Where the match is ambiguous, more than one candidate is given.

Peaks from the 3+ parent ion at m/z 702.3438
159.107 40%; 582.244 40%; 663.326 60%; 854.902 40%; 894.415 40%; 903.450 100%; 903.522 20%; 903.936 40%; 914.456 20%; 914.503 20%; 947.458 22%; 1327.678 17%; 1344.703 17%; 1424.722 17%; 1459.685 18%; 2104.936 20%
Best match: ADIPSLSDSKEEGIAISC[Carbamidomethyl]GR
ID confidence: about even
Neutral mass: 2104.010 Da
What each peak is:
m/z 663.33: y6
m/z 854.90: y16²⁺
m/z 903.45: y17²⁺

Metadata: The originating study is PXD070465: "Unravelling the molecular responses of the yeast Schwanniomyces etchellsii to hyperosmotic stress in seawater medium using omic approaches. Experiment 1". Sample details: organism: Schwanniomyces etchellsii; strain: CECT 11406; material: yeast cells. The peptides result from digestion with trypsin. Measured on TripleTOF 6600+.